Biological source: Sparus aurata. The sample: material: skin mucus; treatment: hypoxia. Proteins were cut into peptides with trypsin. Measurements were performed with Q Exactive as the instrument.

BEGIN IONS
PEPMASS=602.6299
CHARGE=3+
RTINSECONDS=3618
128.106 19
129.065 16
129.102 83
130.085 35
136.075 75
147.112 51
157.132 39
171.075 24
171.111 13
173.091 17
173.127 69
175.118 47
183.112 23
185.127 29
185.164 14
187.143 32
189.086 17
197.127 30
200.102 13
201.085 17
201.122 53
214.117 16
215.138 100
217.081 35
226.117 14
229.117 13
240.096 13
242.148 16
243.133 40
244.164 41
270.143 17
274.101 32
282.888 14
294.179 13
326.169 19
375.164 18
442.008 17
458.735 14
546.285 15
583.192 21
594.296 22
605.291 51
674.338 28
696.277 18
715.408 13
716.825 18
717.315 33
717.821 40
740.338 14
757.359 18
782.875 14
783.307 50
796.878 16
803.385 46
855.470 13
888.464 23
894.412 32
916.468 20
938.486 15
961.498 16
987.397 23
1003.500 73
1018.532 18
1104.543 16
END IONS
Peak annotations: y1 +R at 175.118; y4 +QYQ at 594.296; y5 +Y at 757.359; y6 +H at 894.412; b2 +EL at 243.133; y5-NH3 at 740.338; y10-NH3 2+ at 717.315; a2 at 215.138; imm Y at 136.075; y10-NH3 2+ 13C at 717.821
Best match: ELIQQYHHYQYQR
Confidence: high
Calculated mass: 1804.8645 Da
Cleavages seen: 5 of 12
Organism: Sparus aurata